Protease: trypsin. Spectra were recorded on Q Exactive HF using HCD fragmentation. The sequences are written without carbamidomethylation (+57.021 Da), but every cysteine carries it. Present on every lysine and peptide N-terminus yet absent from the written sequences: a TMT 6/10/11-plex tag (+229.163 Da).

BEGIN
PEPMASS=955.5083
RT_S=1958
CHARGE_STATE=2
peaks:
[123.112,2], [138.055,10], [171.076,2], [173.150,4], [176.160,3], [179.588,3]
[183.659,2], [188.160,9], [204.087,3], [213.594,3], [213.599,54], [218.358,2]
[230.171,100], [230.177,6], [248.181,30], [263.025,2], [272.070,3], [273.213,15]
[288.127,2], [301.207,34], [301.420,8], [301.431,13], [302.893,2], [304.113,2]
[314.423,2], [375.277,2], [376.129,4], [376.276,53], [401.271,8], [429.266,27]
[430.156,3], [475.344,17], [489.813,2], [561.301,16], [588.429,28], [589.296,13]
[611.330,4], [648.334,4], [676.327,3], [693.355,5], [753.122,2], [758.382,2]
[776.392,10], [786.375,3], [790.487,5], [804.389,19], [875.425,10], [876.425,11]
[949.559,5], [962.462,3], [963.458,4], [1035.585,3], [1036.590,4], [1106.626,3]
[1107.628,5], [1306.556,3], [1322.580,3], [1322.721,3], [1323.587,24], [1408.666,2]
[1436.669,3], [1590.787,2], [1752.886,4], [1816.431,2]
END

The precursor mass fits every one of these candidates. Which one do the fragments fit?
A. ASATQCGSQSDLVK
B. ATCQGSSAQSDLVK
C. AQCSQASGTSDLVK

AQCSQASGTSDLVK, choice C. Matched b and y ions by option: 6 for A, 6 for B and 14 for C.

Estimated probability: 0.99
Fragment annotation: 230.171 [cleaved tag]; 273.213 [a1]; 301.207 [b1]; 304.113 [int(TSD)]; 376.129 [int(QCS)]; 376.276 [y1]; 401.271 [a2]; 429.266 [b2]; 475.344 [y2]; 561.301 [a3]; 588.429 [y3]; 589.296 [b3]; 648.334 [a4]; 676.327 [b4]; 776.392 [a5]; 786.375 [b5-H2O]; 790.487 [y5]; 804.389 [b5]; 875.425 [b6]; 962.462 [b7]; 1035.585 [y8]; 1036.590 [y8 13C]; 1106.626 [y9]; 1322.580 [b11]